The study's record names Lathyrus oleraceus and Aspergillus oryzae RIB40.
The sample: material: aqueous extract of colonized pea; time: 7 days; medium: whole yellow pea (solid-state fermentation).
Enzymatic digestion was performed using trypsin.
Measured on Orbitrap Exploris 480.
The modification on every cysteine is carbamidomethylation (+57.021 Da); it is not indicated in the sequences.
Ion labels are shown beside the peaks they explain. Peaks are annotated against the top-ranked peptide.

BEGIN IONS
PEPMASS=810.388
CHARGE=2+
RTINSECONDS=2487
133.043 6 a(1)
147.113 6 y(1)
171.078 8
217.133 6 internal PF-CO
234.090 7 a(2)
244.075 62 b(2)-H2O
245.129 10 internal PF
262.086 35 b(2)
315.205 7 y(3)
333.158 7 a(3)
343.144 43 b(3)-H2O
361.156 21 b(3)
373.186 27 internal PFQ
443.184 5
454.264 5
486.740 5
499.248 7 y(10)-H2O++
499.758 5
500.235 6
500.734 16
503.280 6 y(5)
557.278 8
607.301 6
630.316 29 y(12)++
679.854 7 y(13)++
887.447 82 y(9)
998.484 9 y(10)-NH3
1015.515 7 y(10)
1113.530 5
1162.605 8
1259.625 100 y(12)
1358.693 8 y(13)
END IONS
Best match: CTVPFQPATDSTPAK
Match confidence: near certain
PTMs: only the fixed ones
Theoretical neutral mass: 1618.7661 Da
Intensity explained: 86%
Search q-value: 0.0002
Source protein: glycerophosphodiester phosphodiesterase (AO090001000113, Q2UP49)
Measured neutral mass: 1618.761 Da
Residues whose order the peaks leave open: C1-T2, P4-F5, P7-D10, S11-T12, P13-A14